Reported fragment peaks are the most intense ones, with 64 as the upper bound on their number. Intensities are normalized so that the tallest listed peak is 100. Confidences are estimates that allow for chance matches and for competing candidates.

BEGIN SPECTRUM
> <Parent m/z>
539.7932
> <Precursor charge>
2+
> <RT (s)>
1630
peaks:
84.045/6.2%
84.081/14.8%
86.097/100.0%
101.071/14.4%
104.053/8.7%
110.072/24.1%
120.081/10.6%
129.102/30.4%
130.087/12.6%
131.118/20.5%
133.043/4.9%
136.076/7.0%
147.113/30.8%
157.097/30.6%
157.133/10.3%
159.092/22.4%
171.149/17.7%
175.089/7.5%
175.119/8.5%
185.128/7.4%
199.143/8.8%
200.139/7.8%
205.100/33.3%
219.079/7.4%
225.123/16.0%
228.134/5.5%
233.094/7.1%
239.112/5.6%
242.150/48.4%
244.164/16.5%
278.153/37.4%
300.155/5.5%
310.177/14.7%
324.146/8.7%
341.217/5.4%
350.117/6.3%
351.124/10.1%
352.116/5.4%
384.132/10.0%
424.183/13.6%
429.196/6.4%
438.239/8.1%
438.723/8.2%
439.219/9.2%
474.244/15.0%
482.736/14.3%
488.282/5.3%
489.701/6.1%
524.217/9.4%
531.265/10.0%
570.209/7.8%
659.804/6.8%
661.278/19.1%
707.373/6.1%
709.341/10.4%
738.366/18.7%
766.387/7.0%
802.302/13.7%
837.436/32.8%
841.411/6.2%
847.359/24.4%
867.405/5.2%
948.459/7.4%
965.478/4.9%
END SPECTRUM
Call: LAQFMVQNK
Estimated probability: 0.70
Neutral mass: 1077.572 Da
Identified fragments: 84.045 is imm. Q-NH3, 84.081 is imm. K-NH3, 86.097 is imm. L/I, 101.071 is imm. Q, 104.053 is imm. M, 120.081 is imm. F, 129.102 is y1-H2O, 130.087 is y1-NH3, 147.113 is y1, 157.133 is a2, 185.128 is b2, 439.219 is y7-NH3²⁺, 488.282 is y4, 766.387 is y6, 948.459 is y8-NH3, 965.478 is y8

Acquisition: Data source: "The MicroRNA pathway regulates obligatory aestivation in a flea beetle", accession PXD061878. Taxonomy: Psylliodes chrysocephalus. Protease used: trypsin. Spectra from Q Exactive, fragmentation method HCD.